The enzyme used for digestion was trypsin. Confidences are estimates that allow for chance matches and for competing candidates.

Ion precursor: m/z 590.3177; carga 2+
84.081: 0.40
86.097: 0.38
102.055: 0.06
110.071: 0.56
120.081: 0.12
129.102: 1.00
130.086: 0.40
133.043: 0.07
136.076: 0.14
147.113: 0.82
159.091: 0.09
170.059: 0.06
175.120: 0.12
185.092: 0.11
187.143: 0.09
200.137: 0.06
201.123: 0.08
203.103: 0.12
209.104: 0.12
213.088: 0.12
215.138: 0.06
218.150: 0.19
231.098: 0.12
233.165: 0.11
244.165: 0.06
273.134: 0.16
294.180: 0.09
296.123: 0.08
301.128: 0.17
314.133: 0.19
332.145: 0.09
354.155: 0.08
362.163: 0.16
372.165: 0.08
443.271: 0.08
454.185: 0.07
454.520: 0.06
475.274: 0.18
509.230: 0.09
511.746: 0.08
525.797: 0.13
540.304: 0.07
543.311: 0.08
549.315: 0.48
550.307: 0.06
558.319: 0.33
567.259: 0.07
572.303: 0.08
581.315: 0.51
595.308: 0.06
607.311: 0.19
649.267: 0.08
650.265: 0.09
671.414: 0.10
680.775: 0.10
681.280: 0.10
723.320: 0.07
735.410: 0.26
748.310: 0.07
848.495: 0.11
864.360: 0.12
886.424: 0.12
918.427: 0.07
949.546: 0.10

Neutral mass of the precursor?
1178.621 Da, i.e. (m/z − 1.00728) × 2.

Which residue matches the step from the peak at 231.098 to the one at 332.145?
That is a gap of 101.047, so it matches threonine (T) (residue mass 101.048).

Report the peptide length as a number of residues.
Residues: 10.

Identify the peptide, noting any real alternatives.
1) ETTLKEM[Oxidation]LAK: 99%

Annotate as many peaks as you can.
84.081 immonium K-NH3 | 86.097 immonium L/I | 102.055 a1 | 129.102 y1-H2O | 130.086 y1-NH3 | 147.113 y1 | 200.137 y2-H2O | 201.123 y2-NH3 | 203.103 a2 | 213.088 b2-H2O | 218.150 y2 | 231.098 b2 | 314.133 b3-H2O | 332.145 b3 | 443.271 y8-CH4SO^2 | 475.274 y8^2 | 525.797 y9^2 | 543.311 y5-CH4SO | 558.319 precursor-CH4SO^2 | 581.315 precursor-H2O^2 | 607.311 y5 | 735.410 y6 | 848.495 y7 | 949.546 y8

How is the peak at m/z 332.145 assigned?
You are looking at b3 at m/z 332.145, which corresponds to the first 3 residues (ETT), charge 1+.

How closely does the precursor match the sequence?
Calculated m/z: 590.3181; error: -0.7 ppm.

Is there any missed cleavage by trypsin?
1; cleavage was missed after K5.

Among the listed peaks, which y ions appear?
y1, y2, y5, y6, y7, y8 and y9.